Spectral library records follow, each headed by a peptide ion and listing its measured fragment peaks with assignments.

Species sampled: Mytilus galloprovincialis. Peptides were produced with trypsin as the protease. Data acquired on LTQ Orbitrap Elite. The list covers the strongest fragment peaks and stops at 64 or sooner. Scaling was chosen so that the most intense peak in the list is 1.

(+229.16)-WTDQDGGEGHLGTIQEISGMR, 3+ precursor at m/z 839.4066
'105.0473','0.078'
'110.0717','0.696' imm H
'111.5014','0.109'
'118.7542','0.094'
'136.7431','0.087'
'150.1055','0.085'
'150.8892','0.082'
'159.0588','0.084'
'167.0937','0.156'
'175.1208','0.105' y_1
'178.2645','0.079'
'182.1235','0.082'
'197.6479','0.108'
'210.7334','0.087'
'220.0364','0.090'
'230.1715','0.263' intact tag
'237.0447','0.084'
'253.2426','0.352'
'255.2612','0.346'
'256.4870','0.093'
'257.2558','0.412'
'261.2693','0.511'
'292.9805','0.093'
'323.5447','0.091'
'384.2830','0.092'
'400.5945','0.096'
'416.7177','0.132'
'426.7336','0.086'
'428.6371','0.101'
'434.9875','0.100'
'495.4001','0.094'
'539.9534','0.103'
'604.7692','0.109'
'606.9445','0.112'
'628.2928','0.152'
'632.3259','0.110' b_3
'675.4128','0.112'
'693.1984','0.140'
'763.3596','0.111'
'785.4471','0.125'
'820.4004','0.277' y_7
'828.7438','0.125'
'858.4349','0.122'
'869.6667','0.160'
'875.4130','0.295' b_5
'882.0046','0.117'
'887.4742','0.132'
'933.4812','0.205' y_8
'989.4574','0.190' b_7
'1090.5081','0.315' a_8
'1091.5557','0.992' y_10
'1118.4976','0.670' b_8
'1175.5197','1.000' b_9
'1185.3276','0.158'
'1199.1531','0.135'
'1204.6362','0.505' y_11
'1291.8081','0.148'
'1329.8401','0.159'
'1333.7668','0.160'
'1508.6023','0.168'
'1699.0374','0.187'
'1742.6820','0.200'
'1748.1750','0.333'
'1939.7125','0.213'
Posterior probability: 99%

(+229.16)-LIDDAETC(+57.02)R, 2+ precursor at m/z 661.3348
'102.0549','0.036' imm E
'110.0710','0.023'
'133.0427','0.025' imm C(cam)
'141.1022','0.020'
'158.0926','0.044' y_1-NH3
'173.1496','0.018'
'175.1189','0.128' y_1
'186.1530','0.027'
'188.1594','0.032'
'204.1343','0.025'
'229.1853','0.020'
'230.1701','0.376' intact tag
'251.2480','0.482'
'253.2541','0.037'
'257.2549','0.352'
'261.2685','1.000'
'290.1458','0.037'
'315.2597','0.070' a_1
'318.1236','0.051' y_2-NH3
'331.2183','0.022'
'343.2545','0.122' b_1
'344.1451','0.020' int. IDD
'351.3115','0.025'
'359.2129','0.064'
'376.2764','0.018'
'402.2180','0.056'
'419.1698','0.047' y_3-NH3
'429.0904','0.026'
'433.2964','0.058'
'436.1962','0.043' y_3
'472.2974','0.076'
'533.2589','0.036'
'533.3219','0.020'
'571.3664','0.089' b_3
'595.2322','0.020'
'614.4073','0.019'
'625.2644','0.020'
'636.2775','0.229' y_5
'646.3383','0.020'
'677.3627','0.019'
'686.3929','0.244' b_4
'751.3044','0.143' y_6
'757.4313','0.106' b_5
'858.4778','0.019' a_6
'864.1478','0.020'
'866.3315','0.075' y_7
'886.4703','0.113' b_6
'890.4103','0.041'
'905.2690','0.020'
'909.4603','0.020'
'914.5950','0.019'
'921.4973','0.021'
'979.4172','0.119' y_8
'1029.8860','0.019'
'1050.2074','0.025'
'1092.4945','0.035'
'1093.5115','0.040'
'1147.5103','0.060'
'1149.5121','0.031'
'1163.5426','0.066'
'1164.5577','0.268'
'1165.5369','0.277'
'1167.5457','0.068'
'1273.3521','0.021'
Posterior probability: 99%